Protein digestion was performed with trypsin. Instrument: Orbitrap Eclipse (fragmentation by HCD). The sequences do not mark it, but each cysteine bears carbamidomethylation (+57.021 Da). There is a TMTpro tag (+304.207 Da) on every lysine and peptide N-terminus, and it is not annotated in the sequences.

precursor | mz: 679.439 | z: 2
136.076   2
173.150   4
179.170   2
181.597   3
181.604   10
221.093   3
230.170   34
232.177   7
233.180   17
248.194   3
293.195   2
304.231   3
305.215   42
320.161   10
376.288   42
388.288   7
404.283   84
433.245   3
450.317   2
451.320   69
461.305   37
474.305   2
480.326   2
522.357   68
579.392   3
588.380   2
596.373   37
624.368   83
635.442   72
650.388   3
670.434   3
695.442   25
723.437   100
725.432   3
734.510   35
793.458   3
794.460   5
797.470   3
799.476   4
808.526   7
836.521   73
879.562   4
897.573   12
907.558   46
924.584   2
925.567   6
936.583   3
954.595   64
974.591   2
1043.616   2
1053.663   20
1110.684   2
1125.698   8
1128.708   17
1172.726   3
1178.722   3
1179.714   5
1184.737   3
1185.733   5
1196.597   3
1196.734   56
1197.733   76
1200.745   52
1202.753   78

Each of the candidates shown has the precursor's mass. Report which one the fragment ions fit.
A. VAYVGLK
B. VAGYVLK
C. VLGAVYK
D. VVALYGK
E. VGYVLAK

Answer: E

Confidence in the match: 99%
Matched peaks: Imm-Y at 136.076 | internal-GY at 221.093 | cleaved tag at 305.215 | internal-GYV at 320.161 | a1 at 376.288 | b1 at 404.283 | internal-GYVL at 433.245 | y1 at 451.320 | b2 at 461.305 | y2 at 522.357 | a3 at 596.373 | b3 at 624.368 | y3 at 635.442 | prec-H2O++ at 670.434 | a4 at 695.442 | b4 at 723.437 | y4 at 734.510 | a5 at 808.526 | b5 at 836.521 | a6 at 879.562 | y5 at 897.573 | b6 at 907.558 | y6 at 954.595